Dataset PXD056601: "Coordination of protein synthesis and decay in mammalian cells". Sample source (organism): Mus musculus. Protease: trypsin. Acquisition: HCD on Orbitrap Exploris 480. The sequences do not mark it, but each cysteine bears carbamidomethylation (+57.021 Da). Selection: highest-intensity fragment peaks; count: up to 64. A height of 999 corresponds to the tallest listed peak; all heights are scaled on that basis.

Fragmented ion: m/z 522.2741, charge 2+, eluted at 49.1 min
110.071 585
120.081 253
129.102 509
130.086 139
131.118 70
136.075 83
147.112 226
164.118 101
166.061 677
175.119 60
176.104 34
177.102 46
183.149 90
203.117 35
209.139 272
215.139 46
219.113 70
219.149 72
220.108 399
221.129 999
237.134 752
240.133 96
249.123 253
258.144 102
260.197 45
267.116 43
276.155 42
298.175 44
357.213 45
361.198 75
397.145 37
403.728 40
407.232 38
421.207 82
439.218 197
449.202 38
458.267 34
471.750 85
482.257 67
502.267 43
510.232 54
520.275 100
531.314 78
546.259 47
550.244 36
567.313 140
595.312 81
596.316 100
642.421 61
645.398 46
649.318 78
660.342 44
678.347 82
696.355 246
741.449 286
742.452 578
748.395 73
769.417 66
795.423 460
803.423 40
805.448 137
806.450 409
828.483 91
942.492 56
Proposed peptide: TFVEKYEK (99%)
Mods: none
Molecular formula: C49H74N10O15
Calculated monoisotopic mass: 1042.5335 Da
Precursor error: +0.1 ppm
Cleavages seen: 7 of 7
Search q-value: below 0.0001
From protein: Hsp90 co-chaperone Cdc37 (Cdc37, Q61081)
Taxon: Mus musculus
Ions assigned:
147.112	y1
276.155	y2
439.218	y3
567.313	y4
696.355	y5
795.423	y6
942.492	y7
471.750	y7++
249.123	b2
129.102	y1-H2O
130.086	y1-NH3
258.144	y2-H2O
421.207	y3-H2O
678.347	y5-H2O
221.129	a2
357.213	int VEK
520.275	int VEKY
120.081	imm F
136.075	imm Y